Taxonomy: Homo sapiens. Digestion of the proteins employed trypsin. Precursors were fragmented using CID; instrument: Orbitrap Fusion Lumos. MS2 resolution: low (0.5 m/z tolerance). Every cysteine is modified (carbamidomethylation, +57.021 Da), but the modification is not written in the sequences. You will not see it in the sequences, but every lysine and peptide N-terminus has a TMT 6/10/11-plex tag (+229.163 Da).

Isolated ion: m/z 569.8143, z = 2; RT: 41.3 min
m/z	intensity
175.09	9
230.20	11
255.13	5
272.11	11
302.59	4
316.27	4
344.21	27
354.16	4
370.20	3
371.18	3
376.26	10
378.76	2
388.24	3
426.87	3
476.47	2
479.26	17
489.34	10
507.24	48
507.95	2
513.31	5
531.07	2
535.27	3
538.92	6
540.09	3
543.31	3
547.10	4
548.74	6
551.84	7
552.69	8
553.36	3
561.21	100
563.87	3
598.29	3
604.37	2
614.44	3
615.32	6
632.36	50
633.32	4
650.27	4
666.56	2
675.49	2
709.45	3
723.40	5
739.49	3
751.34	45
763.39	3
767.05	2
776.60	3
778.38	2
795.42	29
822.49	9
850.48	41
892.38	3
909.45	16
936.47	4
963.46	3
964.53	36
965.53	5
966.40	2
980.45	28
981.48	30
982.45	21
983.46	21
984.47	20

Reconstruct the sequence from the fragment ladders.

Precursor at m/z 569.8143 and 2+, hence neutral mass 1137.614 Da.

In the y series, reading runs from the C-terminus and begins at water plus a proton (19.018):
y1 175.09: +156.07 = R
y3 388.24: +213.15 = a gap, perhaps G + R, or N + V
y4 535.27: +147.03 = F
y5 632.36: +97.09 = P
y6 795.42: +163.06 = Y
Delta (MH+ - last y): 343.20 = N with the terminal +229.16

b series, read from the N-terminus, starting from a proton (1.007):
b1 344.21: +343.20 = N with the terminal +229.16
b2 507.24: +163.03 = Y
b3 604.37: +97.13 = P
b4 751.34: +146.97 = F
b5 850.48: +99.14 = V
b6 964.53: +114.05 = N
Subtracting water and the last b ion from MH+: 156.08 = R

NYPFVNR, calculated mass 1137.613 Da, is the peptide that was matched.

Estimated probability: 0.99
Annotation:
m/z 561.21: p-18^2
m/z 632.36: y5
m/z 507.24: b2
m/z 751.34: b4
m/z 850.48: b5
m/z 964.53: b6
m/z 795.42: y6
m/z 344.21: b1
m/z 479.26: a2
m/z 272.11: y2-17
m/z 489.34: b2-18
m/z 175.09: y1
m/z 822.49: a5
m/z 615.32: y5-17
m/z 723.40: a4
m/z 965.53: b6 iso1
m/z 316.27: a1
m/z 633.32: y5 iso1
m/z 936.47: a6
m/z 371.18: y3-17
m/z 535.27: y4
m/z 388.24: y3
m/z 370.20: y3-18
m/z 604.37: b3
m/z 778.38: y6-17